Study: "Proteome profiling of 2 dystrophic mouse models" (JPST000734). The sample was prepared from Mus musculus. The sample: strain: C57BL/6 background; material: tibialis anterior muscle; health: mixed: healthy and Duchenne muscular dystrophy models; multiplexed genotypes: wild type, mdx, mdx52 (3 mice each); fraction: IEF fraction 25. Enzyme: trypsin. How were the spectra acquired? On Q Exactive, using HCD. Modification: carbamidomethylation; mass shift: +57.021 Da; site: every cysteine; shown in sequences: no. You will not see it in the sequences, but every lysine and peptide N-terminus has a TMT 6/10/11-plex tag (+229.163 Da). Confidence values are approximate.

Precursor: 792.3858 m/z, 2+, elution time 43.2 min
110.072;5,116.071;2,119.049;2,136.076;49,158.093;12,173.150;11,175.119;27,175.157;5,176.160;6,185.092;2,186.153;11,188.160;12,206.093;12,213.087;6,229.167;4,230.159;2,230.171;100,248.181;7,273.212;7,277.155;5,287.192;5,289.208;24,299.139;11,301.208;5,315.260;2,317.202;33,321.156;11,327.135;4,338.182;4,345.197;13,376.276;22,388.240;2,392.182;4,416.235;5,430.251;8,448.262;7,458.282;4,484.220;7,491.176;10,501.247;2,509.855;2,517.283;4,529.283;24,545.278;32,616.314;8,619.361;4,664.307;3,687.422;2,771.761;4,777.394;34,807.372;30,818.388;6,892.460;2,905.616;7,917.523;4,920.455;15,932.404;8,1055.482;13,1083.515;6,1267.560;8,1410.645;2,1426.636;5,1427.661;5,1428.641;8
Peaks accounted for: 175.119 is y1 +R; 338.182 is y2 +Y; 501.247 is y3 +Y; 664.307 is y4 +Y; 777.394 is y5 +L; 1055.482 is y7 +YD; 1267.560 is y9 +PD; 317.202 is b1 +S; 529.283 is b3 +PD; 807.372 is b5 +YD; 920.455 is b6 +L; 1083.515 is b7 +Y; 158.093 is y1-NH3; 321.156 is y2-NH3; 484.220 is y3-NH3; 289.208 is a1; 892.460 is a6; 185.092 is int PD-CO; 213.087 is int PD; 277.155 is int LY; 299.139 is int YY-CO; 327.135 is int YY; 392.182 is int YDL; 491.176 is int PDYD; 136.076 is immonium Y; 230.171 is intact tag
Candidate sequences:
#1 SPDYDLYYYR [0.99]
Modified residues: only the fixed ones
Molecular formula: C72[13C]4H103N14[15N]O22
Explained intensity: 63%
Backbone bonds with an ion: 7 of 9
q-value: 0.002
Protein match: Titin (Ttn, A2ASS6)
Position in protein: 33861-33870